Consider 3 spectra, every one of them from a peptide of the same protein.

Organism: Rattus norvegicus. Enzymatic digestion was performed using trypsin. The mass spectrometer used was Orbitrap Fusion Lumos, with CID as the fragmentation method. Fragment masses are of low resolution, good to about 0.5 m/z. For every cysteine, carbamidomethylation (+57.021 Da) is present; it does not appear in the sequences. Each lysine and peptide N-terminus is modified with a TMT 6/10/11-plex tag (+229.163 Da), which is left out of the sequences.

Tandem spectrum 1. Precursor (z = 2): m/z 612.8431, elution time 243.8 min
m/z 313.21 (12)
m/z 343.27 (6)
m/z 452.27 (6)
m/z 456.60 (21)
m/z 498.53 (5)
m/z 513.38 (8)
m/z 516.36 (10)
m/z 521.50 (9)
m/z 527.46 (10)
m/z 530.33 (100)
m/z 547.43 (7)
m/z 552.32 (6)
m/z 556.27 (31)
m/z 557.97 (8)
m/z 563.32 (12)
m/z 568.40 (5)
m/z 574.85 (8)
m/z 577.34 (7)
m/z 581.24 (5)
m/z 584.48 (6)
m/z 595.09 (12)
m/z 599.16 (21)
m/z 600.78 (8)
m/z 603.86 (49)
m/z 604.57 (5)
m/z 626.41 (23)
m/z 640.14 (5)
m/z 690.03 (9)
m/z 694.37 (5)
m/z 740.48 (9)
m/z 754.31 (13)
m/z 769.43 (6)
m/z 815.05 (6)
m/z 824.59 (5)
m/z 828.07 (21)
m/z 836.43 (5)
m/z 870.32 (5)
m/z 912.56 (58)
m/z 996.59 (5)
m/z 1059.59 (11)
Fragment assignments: 313.21 y2, 343.27 b1, 513.38 b3, 581.24 y5-H2O, 599.16 y5, 603.86 parent-H2O++, 626.41 b4, 694.37 y6-H2O, 740.48 b5, 912.56 b7, 1059.59 b8
ID: IIGINGDFF [firm, 99%]

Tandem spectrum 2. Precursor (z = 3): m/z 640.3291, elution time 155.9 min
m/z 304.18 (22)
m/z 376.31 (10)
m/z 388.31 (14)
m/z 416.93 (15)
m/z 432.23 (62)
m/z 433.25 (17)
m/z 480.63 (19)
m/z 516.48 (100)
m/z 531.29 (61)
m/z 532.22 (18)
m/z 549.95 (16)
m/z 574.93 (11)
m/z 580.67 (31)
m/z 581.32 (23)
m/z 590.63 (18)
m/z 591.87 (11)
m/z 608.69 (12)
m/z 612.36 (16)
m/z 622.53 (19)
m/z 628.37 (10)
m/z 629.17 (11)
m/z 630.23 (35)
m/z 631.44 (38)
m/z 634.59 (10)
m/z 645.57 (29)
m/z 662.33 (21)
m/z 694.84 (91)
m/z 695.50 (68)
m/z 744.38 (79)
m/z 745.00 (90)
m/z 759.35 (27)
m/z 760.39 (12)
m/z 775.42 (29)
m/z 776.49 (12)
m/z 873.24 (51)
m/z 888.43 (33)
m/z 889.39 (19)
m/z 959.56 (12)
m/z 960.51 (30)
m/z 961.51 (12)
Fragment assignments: 304.18 y2, 432.23 y3, 433.25 y3 M+1, 480.63 b7++ or y8++, 516.48 b8++, 531.29 y4 or b3, 580.67 b9++, 612.36 y5-H2O, 630.23 y5, 634.59 parent-H2O+++, 645.57 b10++, 662.33 b4, 694.84 y12++ or b11++, 744.38 b12++, 759.35 y6, 760.39 y6 M+1, 775.42 b5, 776.49 b5 M+1, 873.24 b14++, 888.43 y7, 889.39 y7 M+1, 959.56 y8, 960.51 b7, 961.51 b7 M+1
ID: EATMLGQAEEVVQER [firm, 99%]

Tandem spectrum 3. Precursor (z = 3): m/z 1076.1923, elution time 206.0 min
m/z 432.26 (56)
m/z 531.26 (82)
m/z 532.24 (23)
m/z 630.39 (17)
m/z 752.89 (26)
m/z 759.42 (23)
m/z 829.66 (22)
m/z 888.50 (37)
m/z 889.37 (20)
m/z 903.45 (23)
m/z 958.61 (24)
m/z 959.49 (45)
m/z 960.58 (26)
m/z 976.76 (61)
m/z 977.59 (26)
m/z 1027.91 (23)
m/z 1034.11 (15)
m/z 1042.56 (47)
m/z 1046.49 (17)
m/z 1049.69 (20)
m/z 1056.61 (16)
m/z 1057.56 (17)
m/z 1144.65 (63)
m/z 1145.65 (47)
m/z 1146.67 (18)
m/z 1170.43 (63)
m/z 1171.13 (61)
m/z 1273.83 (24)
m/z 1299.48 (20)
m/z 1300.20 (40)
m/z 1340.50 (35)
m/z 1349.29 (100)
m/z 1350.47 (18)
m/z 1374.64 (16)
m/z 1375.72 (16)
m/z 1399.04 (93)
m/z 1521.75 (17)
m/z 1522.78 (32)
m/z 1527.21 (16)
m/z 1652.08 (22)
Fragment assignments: 432.26 y3, 531.26 y4, 532.24 y4 M+1, 630.39 y5, 759.42 y6, 829.66 b6, 888.50 y7, 889.37 y7 M+1, 958.61 b7, 959.49 y8, 960.58 y8 M+1, 1144.65 b9 or y10, 1170.43 b20++, 1273.83 b10, 1299.48 b22++, 1374.64 b11, 1375.72 b11 M+1, 1521.75 b12, 1527.21 b26++
ID: STLANLEGEETFEATM[Oxidation]LGQAEEVVQER [firm, 99%]

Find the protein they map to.
T-complex protein 1 subunit alpha (Tcp1, P28480).

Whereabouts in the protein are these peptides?
IIGINGDFF (160-168), STLANLEGEETFEATMLGQAEEVVQER (329-355), EATMLGQAEEVVQER (341-355).

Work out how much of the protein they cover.
Residue count: 36 covered of 556 total (6%).